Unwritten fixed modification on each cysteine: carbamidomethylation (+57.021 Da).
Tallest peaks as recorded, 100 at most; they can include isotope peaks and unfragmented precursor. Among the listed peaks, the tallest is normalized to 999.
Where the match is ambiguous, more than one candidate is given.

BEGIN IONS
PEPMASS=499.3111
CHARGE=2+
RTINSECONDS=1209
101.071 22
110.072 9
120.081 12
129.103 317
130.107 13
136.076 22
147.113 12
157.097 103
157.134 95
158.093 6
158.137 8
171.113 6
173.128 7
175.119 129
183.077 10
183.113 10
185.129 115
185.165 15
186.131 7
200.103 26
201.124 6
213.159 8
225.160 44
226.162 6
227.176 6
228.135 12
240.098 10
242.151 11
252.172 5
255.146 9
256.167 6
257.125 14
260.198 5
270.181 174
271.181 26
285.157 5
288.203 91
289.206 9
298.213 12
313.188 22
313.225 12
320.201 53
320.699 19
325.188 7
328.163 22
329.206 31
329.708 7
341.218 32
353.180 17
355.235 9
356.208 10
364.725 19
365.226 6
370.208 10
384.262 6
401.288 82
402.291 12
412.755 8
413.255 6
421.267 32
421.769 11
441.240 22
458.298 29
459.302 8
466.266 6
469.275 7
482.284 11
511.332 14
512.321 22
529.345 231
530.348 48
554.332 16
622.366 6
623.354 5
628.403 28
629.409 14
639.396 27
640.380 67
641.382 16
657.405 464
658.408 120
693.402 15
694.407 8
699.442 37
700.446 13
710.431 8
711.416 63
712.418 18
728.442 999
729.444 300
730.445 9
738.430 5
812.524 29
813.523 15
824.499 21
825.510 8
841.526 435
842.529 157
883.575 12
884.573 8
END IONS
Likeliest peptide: GVIAQQLLR
Certainty: 99%
Other possibilities: none in contention
Modified residues: none | Error: -0.4 ppm | Intensity explained: 87% | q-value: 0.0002 | From protein: Twitching motility protein PilT (VC_0463, Q9KUQ2) | Protein's organism: Vibrio cholerae | Precursor neutral mass: 996.608 Da | Stretches of unproven order: G1-V2
Ion assignments: 728.442 (y6), 657.405 (y5), 841.526 (y7), 129.103 (a2), 729.444 (y6 iso1), 529.345 (y4), 270.181 (b3), 842.529 (y7 iso1), 175.119 (y1), 658.408 (y5 iso1), 185.129 (int. IA), 157.097 (b2), 157.134 (int. IA-CO), 288.203 (y2), 401.288 (y3), 640.380 (y5-NH3), 711.416 (y6-NH3), 530.348 (y4 iso1), 421.267 (y7²⁺), 341.218 (b4), 329.206 (y5²⁺), 200.103 (int. AQ), 512.321 (y4-NH3), 328.163 (int. AQQ), 313.188 (int. IAQ), 101.071 (Q immonium), 824.499 (y7-NH3), 364.725 (y6²⁺), 712.418 (y6-NH3 iso1), 641.382 (y5-NH3 iso1), 185.165 (int. VI-CO), 511.332 (y4-H2O), 257.125 (int. QQ), 130.107 (a2 iso1), 313.225 (a4), 402.291 (y3 iso1), 421.769 (y7²⁺ iso1), 242.151 (int. QL), 356.208 (y6-NH3²⁺), 370.208 (int. QQL), 289.206 (y2 iso1), 355.235 (int. QLL), 730.445 (y6 iso2), 158.137 (int. IA-CO iso1), 412.755 (y7-NH3²⁺), 213.159 (int. VI), 329.708 (y5²⁺ iso1), 186.131 (int. IA iso1), 469.275 (b5), 384.262 (y3-NH3), 413.255 (y7-NH3²⁺ iso1), 365.226 (y6²⁺ iso1), 158.093 (y1-NH3), 227.176 (int. LL), 252.172 (b3-H2O)

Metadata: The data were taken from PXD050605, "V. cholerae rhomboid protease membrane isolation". The origin of the sample is Vibrio cholerae O1 biovar El Tor str. N16961. Sample details: strain: N16961; material: membrane fraction; fraction: gel band 10. Protein cleavage by trypsin. Instrument | Orbitrap Fusion Lumos.